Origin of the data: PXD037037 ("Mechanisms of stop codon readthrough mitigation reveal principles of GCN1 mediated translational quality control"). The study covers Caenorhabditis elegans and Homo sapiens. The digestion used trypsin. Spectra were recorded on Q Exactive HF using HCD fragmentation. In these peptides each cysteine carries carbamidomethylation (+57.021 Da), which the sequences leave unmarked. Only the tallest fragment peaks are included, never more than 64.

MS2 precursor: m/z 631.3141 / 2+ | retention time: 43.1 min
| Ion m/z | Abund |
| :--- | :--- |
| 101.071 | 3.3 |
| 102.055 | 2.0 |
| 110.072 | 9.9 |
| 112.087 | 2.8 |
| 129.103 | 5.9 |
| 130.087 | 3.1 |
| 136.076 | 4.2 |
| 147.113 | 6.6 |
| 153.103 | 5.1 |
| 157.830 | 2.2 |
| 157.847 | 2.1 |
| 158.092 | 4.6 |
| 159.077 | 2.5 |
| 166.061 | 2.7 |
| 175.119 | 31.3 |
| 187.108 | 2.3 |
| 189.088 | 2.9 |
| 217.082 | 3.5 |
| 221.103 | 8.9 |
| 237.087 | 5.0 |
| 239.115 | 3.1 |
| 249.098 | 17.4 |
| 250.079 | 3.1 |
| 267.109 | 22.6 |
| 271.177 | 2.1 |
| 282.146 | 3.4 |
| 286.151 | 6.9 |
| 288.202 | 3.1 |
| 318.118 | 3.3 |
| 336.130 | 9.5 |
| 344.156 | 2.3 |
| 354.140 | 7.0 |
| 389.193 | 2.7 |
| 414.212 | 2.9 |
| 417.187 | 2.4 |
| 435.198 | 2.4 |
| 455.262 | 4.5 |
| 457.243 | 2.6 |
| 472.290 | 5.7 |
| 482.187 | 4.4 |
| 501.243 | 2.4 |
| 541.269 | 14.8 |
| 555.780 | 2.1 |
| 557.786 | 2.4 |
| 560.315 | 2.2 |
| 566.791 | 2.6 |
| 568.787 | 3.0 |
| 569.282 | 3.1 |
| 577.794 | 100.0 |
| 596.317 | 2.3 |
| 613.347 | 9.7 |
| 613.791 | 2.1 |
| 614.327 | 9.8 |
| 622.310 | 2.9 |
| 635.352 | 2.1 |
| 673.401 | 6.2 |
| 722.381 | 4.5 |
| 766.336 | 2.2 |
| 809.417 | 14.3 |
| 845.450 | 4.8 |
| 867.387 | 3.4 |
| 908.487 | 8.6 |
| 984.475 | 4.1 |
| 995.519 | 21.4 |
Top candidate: EHSVSSYPSLR
Match confidence: secure, 99%
Modifications: none; Calculated mass: 1260.6099 Da; Precursor mass error: +3.0 ppm; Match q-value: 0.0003; From protein: Sulfhydryl oxidase (CELE_F47B7.2, H2KZY5); Protein positions: 120-130; Taxon: Caenorhabditis elegans; Observed mass: 1260.614 Da; Residues the ladder does not order: P8-S9
Fragment annotation: 175.119 [y1]; 267.109 [b2]; 995.519 [y9]; 249.098 [b2-H2O]; 809.417 [y7]; 110.072 [H immonium]; 336.130 [b3-H2O]; 908.487 [y8]; 354.140 [b3]; 472.290 [y4]; 158.092 [y1-NH3]; 722.381 [y6]; 455.262 [y4-NH3]; 136.076 [Y immonium]; 288.202 [y2]; 239.115 [a2]; 622.310 [p-H2O^2]; 112.087 [R-NH3 immonium]; 566.791 [y10^2]; 435.198 [b4-H2O]; 557.786 [y10-H2O^2]; 187.108 [int. SV]; 271.177 [y2-NH3]; 635.352 [y5]; 102.055 [a1]